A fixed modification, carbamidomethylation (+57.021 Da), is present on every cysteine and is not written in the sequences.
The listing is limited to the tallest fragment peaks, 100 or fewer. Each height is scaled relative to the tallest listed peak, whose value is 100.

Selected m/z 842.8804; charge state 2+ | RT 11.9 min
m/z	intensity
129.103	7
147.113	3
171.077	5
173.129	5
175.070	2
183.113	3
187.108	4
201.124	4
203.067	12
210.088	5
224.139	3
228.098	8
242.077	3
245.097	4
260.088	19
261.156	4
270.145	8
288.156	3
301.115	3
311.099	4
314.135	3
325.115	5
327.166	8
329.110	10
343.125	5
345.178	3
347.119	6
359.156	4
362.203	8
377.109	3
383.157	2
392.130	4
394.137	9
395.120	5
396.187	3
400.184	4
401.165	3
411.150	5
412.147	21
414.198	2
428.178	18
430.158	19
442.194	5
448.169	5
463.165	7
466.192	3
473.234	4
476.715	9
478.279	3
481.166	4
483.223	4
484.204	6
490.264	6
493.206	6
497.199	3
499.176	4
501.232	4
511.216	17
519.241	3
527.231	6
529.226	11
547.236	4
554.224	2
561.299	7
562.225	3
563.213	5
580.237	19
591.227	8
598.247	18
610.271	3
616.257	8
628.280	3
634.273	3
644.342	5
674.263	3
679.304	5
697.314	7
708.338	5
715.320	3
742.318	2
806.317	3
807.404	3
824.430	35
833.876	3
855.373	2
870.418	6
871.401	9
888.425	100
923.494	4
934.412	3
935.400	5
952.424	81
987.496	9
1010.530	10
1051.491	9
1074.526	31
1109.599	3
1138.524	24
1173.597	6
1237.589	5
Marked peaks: {"147.113": "y(1) +K", "261.156": "y(2) +N", "362.203": "y(3) +T", "490.264": "y(4) +Q", "561.299": "y(5) +A", "708.338": "y(6) +M(ox)", "855.373": "y(7) +M(ox)", "952.424": "y(8) +P", "476.715": "y(8)++", "1051.491": "y(9) +V", "1138.524": "y(10) +S", "1237.589": "y(11) +V", "203.067": "b(2) +SD", "260.088": "b(3) +G", "347.119": "b(4) +S", "448.169": "b(5) +T", "547.236": "b(6) +V", "634.273": "b(7) +S", "129.103": "y(1)-H2O", "345.178": "y(3)-NH3", "473.234": "y(4)-NH3", "888.425": "y(8)-CH4SO", "934.412": "y(8)-H2O", "935.400": "y(8)-NH3", "987.496": "y(9)-CH4SO", "1074.526": "y(10)-CH4SO", "1173.597": "y(11)-CH4SO", "242.077": "b(3)-H2O", "329.110": "b(4)-H2O", "430.158": "b(5)-H2O", "529.226": "b(6)-H2O", "616.257": "b(7)-H2O", "715.320": "b(8)-H2O", "175.070": "a(2)", "519.241": "a(6)", "833.876": "precursor-H2O++", "270.145": "internal-STV-H2O", "288.156": "internal-STV", "392.130": "internal-PM(ox)M(ox)", "591.227": "internal-PM(ox)M(ox)AQ"}
Possible identities:
1. SDGSTVSVPM(ox)M(ox)AQTNK (prob. 0.99)
Mods: oxidation on M10 and oxidation on M11
Calculated mass: 1683.7444 Da
Error: +1.1 ppm
Bonds covered: 14 of 15
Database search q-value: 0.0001
Source protein: Plasminogen activator inhibitor 1 (SERPINE1, P05121)
Protein positions: 215-230
Species: Homo sapiens
Precursor neutral mass: 1683.746 Da
Order taken from the database: S1-D2

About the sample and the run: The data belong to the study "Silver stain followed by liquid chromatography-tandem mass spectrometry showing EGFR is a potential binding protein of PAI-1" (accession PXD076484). This sample is of Homo sapiens origin. Recorded for this sample: strain: Panc-1; material: pancreatic ductal adenocarcinoma cells; treatment: pull-down with bait Flag-PAI-1; extract: anti-Flag immunoprecipitate. Protease for the digest: trypsin. Setup: Q Exactive Plus, HCD.